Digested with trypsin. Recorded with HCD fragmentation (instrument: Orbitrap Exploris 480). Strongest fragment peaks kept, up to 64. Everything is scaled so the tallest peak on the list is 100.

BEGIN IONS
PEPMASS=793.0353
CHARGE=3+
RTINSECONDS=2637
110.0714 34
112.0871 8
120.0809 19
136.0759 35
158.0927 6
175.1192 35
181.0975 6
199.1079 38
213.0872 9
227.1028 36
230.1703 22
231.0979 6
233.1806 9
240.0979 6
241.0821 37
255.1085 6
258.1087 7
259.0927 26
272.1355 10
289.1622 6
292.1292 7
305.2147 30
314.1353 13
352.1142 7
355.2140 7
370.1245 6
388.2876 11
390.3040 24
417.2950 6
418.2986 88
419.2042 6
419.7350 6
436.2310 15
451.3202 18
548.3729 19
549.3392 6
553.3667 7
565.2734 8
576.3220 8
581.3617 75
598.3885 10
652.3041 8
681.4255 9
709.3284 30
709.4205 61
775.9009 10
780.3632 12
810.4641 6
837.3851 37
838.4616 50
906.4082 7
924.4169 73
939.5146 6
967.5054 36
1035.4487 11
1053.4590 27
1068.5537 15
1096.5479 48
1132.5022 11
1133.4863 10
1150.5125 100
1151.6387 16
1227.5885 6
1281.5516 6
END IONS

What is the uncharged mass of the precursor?
Neutral mass: 2376.084 Da; formula: (m/z − 1.00728) × 3.

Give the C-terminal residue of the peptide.
R (arginine).

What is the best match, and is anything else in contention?
* [TMTpro]-IYQEEEMPESGAGSEFNR, probability 99%

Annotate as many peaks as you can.
112.09  immonium R-NH3
120.08  immonium F
136.08  immonium Y
158.09  y_1-NH3
175.12  y_1
199.11  internal PE-CO
227.10  internal PE
231.10  internal EE-CO
240.10  internal QE-H2O
241.08  internal EE-H2O
258.11  internal QE
259.09  internal EE
272.14  y_2-NH3
289.16  y_2
292.13  internal YQ
305.21  whole tag
314.14  internal PES
390.30  a_1
418.30  b_1
436.23  y_3
553.37  a_2
565.27  y_4
581.36  b_2
652.30  y_5
681.43  a_3
709.33  y_6
709.42  b_3
780.36  y_7
810.46  a_4
837.39  y_8
838.46  b_4
906.41  y_9-H2O
924.42  y_9
939.51  a_5
967.51  b_5
1035.45  y_10-H2O
1053.46  y_10
1068.55  a_6
1096.55  b_6
1132.50  y_11-H2O
1133.49  y_11-NH3
1150.51  y_11
1227.59  b_7
1281.55  y_12

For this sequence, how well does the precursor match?
The m/z calculates to 793.0361, so the error is -1.0 ppm.